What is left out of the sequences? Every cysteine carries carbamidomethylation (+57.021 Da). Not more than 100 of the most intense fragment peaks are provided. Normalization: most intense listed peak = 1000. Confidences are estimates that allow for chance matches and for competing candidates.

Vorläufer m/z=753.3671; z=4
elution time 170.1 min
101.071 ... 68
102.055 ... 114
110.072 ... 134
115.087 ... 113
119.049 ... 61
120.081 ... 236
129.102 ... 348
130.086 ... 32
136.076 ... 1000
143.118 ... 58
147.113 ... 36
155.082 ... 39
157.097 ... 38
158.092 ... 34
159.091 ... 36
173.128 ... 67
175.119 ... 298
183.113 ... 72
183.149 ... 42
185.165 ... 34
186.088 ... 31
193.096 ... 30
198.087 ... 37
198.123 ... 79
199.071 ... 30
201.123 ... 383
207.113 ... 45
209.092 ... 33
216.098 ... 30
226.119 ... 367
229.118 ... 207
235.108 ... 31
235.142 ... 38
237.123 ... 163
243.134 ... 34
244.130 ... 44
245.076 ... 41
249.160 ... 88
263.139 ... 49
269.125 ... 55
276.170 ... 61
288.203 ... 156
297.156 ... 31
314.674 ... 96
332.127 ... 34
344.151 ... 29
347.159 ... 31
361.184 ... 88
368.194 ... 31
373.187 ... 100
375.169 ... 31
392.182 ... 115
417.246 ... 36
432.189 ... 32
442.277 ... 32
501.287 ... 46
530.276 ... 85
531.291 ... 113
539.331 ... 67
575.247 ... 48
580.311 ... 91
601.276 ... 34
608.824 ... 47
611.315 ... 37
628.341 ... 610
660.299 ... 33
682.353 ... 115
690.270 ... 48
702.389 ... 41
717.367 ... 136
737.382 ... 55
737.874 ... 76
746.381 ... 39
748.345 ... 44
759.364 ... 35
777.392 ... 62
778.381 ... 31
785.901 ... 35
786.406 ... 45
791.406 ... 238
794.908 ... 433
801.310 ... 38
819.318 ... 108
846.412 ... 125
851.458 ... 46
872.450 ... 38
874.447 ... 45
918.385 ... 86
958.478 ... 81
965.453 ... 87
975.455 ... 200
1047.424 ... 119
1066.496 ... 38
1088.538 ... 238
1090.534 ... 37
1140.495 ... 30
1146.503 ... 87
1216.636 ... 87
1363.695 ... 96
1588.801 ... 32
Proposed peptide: DKMAEDEVEVYIPQFKLEEHYELR - 0.99
PTMs: none
Elemental formula: C135H204N32O44S
Theoretical neutral mass: 3009.4430 Da
Mass error: -1.2 ppm
From protein: Plasminogen activator inhibitor 2 (SERPINB2, P05120)
Residues: 298-321
Species: Homo sapiens
Order not fixed by the main ion series: D1-K2, A4-E5
Matched peaks: [(175.119, "y1+"), (288.203, "y2+"), (417.246, "y3+"), (580.311, "y4+"), (717.367, "y5+"), (846.412, "y6+"), (975.455, "y7+"), (1088.538, "y8+"), (1216.636, "y9+"), (608.824, "y9++"), (1363.695, "y10+"), (682.353, "y10++"), (746.381, "y11++"), (1588.801, "y12+"), (794.908, "y12++"), (530.276, "y12+++"), (851.458, "y13++"), (244.130, "b2+"), (375.169, "b3+"), (575.247, "b5+"), (690.270, "b6+"), (819.318, "b7+"), (918.385, "b8+"), (1047.424, "b9+"), (1146.503, "b10+"), (158.092, "y1-NH3+"), (737.382, "y11-H2O++"), (737.874, "y11-NH3++"), (785.901, "y12-H2O++"), (786.406, "y12-NH3++"), (226.119, "b2-H2O+"), (801.310, "b7-H2O+"), (201.123, "EV-CO internal"), (229.118, "EV internal"), (235.142, "VY-CO internal"), (243.134, "LE internal"), (245.076, "ED internal"), (263.139, "VY internal"), (276.170, "FK internal"), (332.127, "MAE internal"), (373.187, "PQF internal"), (392.182, "EVY internal"), (101.071, "imm. Q"), (102.055, "imm. E"), (110.072, "imm. H"), (120.081, "imm. F"), (136.076, "imm. Y")]

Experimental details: The sample derives from Homo sapiens. The sample: material: primary fibroblasts; treatment: interleukin 1-beta; extract: cytoplasmic fraction; method: Q Exactive, data-dependent, label-free. Proteolysis: trypsin. Fragment ions were generated by HCD.